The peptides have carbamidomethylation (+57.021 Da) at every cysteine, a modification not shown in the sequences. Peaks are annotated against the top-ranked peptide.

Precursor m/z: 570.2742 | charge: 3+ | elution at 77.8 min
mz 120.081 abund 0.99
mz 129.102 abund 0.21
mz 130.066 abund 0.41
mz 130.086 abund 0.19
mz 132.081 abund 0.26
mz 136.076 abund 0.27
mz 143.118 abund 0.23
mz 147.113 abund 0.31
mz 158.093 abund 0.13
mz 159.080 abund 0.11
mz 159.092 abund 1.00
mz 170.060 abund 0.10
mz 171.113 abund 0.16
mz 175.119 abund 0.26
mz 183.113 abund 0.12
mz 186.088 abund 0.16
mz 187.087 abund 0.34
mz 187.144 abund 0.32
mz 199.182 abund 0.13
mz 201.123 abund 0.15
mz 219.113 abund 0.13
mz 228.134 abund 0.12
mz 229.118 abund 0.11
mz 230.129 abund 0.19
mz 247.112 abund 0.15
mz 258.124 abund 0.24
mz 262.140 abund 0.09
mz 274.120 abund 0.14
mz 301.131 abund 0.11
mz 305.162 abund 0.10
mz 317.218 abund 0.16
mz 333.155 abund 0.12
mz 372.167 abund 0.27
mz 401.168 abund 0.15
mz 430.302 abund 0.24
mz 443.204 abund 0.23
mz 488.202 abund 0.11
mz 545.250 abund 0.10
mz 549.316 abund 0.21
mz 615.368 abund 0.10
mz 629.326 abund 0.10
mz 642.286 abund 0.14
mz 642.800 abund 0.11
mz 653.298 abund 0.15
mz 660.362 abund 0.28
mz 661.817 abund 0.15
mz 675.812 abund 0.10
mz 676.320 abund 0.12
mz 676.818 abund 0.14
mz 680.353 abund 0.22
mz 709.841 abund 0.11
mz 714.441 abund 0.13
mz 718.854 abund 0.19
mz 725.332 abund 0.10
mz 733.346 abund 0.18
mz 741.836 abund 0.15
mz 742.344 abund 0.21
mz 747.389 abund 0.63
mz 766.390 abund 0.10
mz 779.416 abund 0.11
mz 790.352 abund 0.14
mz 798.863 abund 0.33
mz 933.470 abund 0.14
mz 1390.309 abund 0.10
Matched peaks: immonium W (159.092) | immonium F (120.081) | y7 (747.389) | y1 (147.113) | y6 (660.362) | b3 (372.167) | b2 (258.124) | y4 (430.302) | b4 (443.204) | y1-H2O (129.102) | y1-NH3 (130.086) | a2 (230.129) | y3 (317.218) | int DDLG (401.168) | y8 (933.470) | int NAF (333.155)
Top hit: AWNAFADWSDDLGIK
P(correct): 0.99
Mods: none; Chemical formula: C79H109N19O24; Calculated monoisotopic mass: 1707.7893 Da; Order not shown by the fragments: A1-W2, F5-D7, G13-I14

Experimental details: Digest: trypsin. Precursors were fragmented using HCD.